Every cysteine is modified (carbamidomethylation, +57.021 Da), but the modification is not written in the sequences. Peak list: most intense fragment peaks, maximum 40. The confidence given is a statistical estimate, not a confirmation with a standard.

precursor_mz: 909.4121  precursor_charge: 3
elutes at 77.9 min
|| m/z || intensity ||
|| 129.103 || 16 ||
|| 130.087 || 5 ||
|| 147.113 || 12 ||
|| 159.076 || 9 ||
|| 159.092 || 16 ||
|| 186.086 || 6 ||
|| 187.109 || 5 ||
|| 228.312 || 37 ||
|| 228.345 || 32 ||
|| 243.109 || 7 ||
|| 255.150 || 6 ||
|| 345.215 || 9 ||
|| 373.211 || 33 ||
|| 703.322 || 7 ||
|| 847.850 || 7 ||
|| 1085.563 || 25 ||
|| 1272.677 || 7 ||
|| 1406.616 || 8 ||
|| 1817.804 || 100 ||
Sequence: GANPYAYTANLGQPDEDDYNAIPEK
Match probability: 0.60
Competing matches: none found
What each peak is: 147.113 y1+, 373.211 y3+, 187.109 y3++, 703.322 y12++, 1817.804 y16+, 243.109 b3+, 129.103 y1-H2O+, 130.087 y1-NH3+, 186.086 internal AN

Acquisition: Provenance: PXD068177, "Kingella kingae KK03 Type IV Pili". Derived from Kingella kingae PYKK081. The protease here was trypsin. Recorded on Orbitrap Exploris 480.